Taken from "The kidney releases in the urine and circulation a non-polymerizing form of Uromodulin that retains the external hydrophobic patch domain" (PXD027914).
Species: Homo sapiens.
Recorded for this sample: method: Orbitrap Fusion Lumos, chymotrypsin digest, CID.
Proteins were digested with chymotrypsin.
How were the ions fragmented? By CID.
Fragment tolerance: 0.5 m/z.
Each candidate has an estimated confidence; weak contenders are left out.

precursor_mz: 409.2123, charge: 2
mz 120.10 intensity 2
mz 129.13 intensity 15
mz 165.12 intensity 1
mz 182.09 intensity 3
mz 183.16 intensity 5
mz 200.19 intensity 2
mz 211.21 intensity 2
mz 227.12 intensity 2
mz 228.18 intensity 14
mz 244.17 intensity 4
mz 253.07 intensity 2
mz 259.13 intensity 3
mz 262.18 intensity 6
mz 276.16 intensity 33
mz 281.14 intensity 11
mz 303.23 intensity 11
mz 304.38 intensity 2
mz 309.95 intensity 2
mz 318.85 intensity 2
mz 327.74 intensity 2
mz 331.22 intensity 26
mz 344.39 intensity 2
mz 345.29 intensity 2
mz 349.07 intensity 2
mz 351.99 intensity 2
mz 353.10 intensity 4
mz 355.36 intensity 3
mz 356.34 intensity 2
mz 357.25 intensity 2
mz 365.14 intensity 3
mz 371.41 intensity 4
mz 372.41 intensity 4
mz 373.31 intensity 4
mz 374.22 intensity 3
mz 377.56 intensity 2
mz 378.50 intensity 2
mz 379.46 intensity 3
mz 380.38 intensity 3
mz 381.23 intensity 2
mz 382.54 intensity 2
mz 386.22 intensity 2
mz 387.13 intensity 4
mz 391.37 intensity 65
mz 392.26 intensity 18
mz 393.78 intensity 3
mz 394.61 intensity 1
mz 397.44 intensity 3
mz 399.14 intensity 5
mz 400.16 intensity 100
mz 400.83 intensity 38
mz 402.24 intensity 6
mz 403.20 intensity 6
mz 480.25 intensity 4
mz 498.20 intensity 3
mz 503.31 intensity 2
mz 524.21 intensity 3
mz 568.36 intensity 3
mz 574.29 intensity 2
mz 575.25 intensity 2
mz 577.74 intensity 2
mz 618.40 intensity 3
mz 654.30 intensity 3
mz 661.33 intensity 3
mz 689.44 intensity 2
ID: QADTVRGA
Confidence in the match: highly likely, 95%
Mods: none; Elemental formula: C32H56N12O13; Calculated monoisotopic mass: 816.4090 Da; Precursor error: +1.3 ppm; Cleavages seen: 3 of 7; From protein: Sulfhydryl oxidase 1 (QSOX1, O00391); Protein's organism: Homo sapiens; Order not shown by the fragments: Q1-A2, D3-T4, R6-A8
What each peak is: p-H2O++ 400.16 | y2-H2O 129.13 | y3 303.23 | y4 402.24 | b2-NH3 183.16 | b4-NH3 399.14 | b6-NH3 654.30 | y6 618.40 | b5-NH3 498.20 | b2-H2O 182.09